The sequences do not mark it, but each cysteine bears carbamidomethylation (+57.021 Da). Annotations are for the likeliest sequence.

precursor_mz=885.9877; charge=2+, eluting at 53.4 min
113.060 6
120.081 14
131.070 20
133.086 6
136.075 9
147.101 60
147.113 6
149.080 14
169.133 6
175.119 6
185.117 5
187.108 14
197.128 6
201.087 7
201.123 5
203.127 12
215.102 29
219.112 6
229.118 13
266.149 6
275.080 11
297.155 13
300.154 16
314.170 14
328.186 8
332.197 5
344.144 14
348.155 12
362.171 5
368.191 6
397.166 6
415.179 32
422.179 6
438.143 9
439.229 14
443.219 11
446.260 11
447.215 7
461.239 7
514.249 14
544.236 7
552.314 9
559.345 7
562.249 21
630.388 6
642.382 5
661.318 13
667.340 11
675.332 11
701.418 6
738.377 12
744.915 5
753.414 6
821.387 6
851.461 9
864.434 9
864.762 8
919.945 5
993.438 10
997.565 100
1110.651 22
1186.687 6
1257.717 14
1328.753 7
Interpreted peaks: 147.113 is y1 +K, 446.260 is y4 +DAI, 559.345 is y5 +I, 701.418 is y7 +AA, 997.565 is y10 +PAQ, 1110.651 is y11 +L, 1257.717 is y12 +F, 1328.753 is y13 +A, 215.102 is b2 +VD, 314.170 is b3 +V, 514.249 is b5 +EA, 661.318 is b6 +F, 187.108 is a2, 297.155 is internal-PAQ, 300.154 is internal-VEA, 332.197 is internal-AFL, 344.144 is internal-DVE, 348.155 is internal-EAF, 368.191 is internal-PAQA, 415.179 is internal-DVEA, 439.229 is internal-PAQAA, 461.239 is internal-EAFL, 552.314 is internal-PAQAAI, 120.081 is immonium F
Match: VDVEAFLPAQAAIDAIK [99%]
Mods: none
Theoretical neutral mass: 1769.9564 Da
Error: +2.5 ppm
Matched intensity: 51%
Precursor neutral mass: 1769.961 Da
Residues whose order the peaks leave open: V1-D2, P8-Q10, D14-I16

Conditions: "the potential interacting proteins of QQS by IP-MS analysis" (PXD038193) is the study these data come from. The sample was sourced from Arabidopsis thaliana. Sample conditions: material: anthers; time: flower stage 12-15; genotype: wild type; extract: anti-FLAG immunoprecipitation. Peptides were generated by digestion with trypsin. Mass spectrometer: LTQ. Fragmentation method: HCD.